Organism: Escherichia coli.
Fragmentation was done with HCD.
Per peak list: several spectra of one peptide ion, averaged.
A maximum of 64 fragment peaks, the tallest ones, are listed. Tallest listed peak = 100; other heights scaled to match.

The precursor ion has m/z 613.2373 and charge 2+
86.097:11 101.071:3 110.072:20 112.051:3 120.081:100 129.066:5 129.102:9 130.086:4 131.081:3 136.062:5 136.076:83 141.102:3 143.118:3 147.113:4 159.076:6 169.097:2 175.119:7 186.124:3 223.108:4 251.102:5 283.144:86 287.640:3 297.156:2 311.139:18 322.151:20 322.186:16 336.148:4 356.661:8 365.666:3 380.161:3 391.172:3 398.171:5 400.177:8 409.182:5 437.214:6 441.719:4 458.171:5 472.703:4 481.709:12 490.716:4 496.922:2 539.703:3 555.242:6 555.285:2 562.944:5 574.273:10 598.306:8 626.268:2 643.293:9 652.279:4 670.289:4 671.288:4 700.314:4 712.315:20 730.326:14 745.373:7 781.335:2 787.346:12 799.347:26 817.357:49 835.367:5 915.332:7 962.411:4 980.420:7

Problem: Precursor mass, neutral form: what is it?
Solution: The expression (m/z − 1.00728) × 2 evaluates to 1224.460 Da.

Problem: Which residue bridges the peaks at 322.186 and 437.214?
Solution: The gap is 115.028, which matches aspartate (D), residue mass 115.027.

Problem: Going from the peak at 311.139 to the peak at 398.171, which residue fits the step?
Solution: The gap comes to 87.032. The residue that fits is serine (S), residue mass 87.032.

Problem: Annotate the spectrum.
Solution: Imm-H 110.072, Imm-F 120.081, Imm-Y 136.076, internal-YS-CO 223.108, internal-YS 251.102, a2 283.144, y4²⁺ 287.640, b2 311.139, y5-H3PO4²⁺ 322.151, y2 322.186, y6-H3PO4²⁺ 365.666, b3-H2O 380.161, b3 398.171, y7-H3PO4²⁺ 409.182, y3 437.214, y7²⁺ 458.171, b8-H3PO4²⁺ 481.709, y8-H3PO4²⁺ 490.716, y8²⁺ 539.703, y4 574.273, y5-H3PO4 643.293, y6-H3PO4 730.326, y7-H3PO4 817.357, y7 915.332, b8-H3PO4 962.411, y8-H3PO4 980.420

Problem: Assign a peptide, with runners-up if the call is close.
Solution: FYSSS[Phospho]HDRF
Assignment confidence: 90%
Alternatives: FYSS[Phospho]SHDRF - 5%
Same sequence; the site is what is uncertain.